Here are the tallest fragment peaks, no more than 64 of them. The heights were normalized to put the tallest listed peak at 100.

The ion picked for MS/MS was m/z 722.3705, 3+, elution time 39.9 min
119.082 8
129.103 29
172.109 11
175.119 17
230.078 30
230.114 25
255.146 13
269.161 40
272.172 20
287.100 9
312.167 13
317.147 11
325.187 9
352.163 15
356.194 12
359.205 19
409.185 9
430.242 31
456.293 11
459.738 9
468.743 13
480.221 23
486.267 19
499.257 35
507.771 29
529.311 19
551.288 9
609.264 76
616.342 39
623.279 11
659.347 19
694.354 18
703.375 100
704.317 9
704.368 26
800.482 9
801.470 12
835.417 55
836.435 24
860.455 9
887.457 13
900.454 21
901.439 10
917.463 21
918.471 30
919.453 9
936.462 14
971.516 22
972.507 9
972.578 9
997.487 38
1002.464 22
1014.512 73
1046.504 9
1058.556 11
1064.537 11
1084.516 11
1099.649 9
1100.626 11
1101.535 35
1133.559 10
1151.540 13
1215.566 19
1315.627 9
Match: VDHGAEIITQSPGR(cit)SSVASPR
Confidence: very high, 99%
Also possible: nothing close
PTMs: citrullination on R14
Chemical formula: C90H149N29O33
Monoisotopic mass: 2164.0873 Da
Mass error: +1.1 ppm
From protein: Microtubule-associated protein 2 (MAP2, P11137)
Protein's organism: Homo sapiens
Order not fixed by the main ion series: V1-H3, I7-T9, P12-G13
Marked peaks:
119.082 8 n/a
129.103 29 n/a
172.109 11 n/a
175.119 17 y1
230.078 30 n/a
230.114 25 int TQ
255.146 13 y2-NH3
269.161 40 n/a
272.172 20 y2
287.100 9 n/a
312.167 13 int PGR(cit)
317.147 11 int TQS
325.187 9 n/a
352.163 15 b3
356.194 12 n/a
359.205 19 y3
409.185 9 b4
430.242 31 y4
456.293 11 n/a
459.738 9 b9-H2O++
468.743 13 b9++
480.221 23 b5
486.267 19 n/a
499.257 35 y10-NH3++
507.771 29 y10++
529.311 19 y5
551.288 9 y11++
609.264 76 b6
616.342 39 y6
623.279 11 n/a
659.347 19 n/a
694.354 18 n/a
703.375 100 y7
704.317 9 n/a
704.368 26 n/a
800.482 9 n/a
801.470 12 n/a
835.417 55 n/a
836.435 24 n/a
860.455 9 y8
887.457 13 n/a
900.454 21 y9-NH3
901.439 10 n/a
917.463 21 n/a
918.471 30 b9-H2O
919.453 9 n/a
936.462 14 n/a
971.516 22 n/a
972.507 9 n/a
972.578 9 n/a
997.487 38 n/a
1002.464 22 n/a
1014.512 73 n/a
1046.504 9 n/a
1058.556 11 n/a
1064.537 11 b10
1084.516 11 n/a
1099.649 9 n/a
1100.626 11 n/a
1101.535 35 n/a
1133.559 10 b11-H2O
1151.540 13 n/a
1215.566 19 n/a
1315.627 9 n/a

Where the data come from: Sampled organism(s): Homo sapiens. Sample details: clinical group: histologically normal; time: adult; material: retina; extract: SDS-PAGE gel protein fractionation; method: gel fractionation, LTQ Orbitrap Elite; fraction: 22. Digest: trypsin. Fragmented using HCD.